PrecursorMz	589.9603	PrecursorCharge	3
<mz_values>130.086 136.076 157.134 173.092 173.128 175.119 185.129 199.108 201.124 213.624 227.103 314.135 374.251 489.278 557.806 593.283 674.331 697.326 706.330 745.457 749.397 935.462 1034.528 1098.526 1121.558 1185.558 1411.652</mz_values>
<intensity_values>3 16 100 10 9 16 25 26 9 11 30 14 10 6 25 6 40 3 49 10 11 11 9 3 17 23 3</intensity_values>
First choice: AIATPESYADM[+15.9949]IDRAK (50%); or AIATPESYADM[+15.9949]LDRAK (50%)
The I/L forms fit the peaks equally well.
Measured neutral mass: 1766.859 Da
Marked peaks (top candidate): [(130.09, "y1-NH3"), (136.08, "Y immonium"), (157.13, "a2"), (173.09, "int. AT"), (185.13, "b2"), (199.11, "int. TP"), (201.12, "y2-NH3"), (227.10, "int. PE"), (314.14, "int. PES"), (374.25, "y3"), (489.28, "y4"), (593.28, "y10++"), (674.33, "y12-CH4SO++"), (697.33, "y12-H2O++"), (706.33, "y12++"), (749.40, "y6"), (935.46, "y8"), (1034.53, "y9-CH4SO"), (1098.53, "y9"), (1121.56, "y10-CH4SO"), (1185.56, "y10"), (1411.65, "y12")]

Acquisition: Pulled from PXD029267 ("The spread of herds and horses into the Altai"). The digest was prepared with trypsin. MS/MS acquired on Q Exactive HF.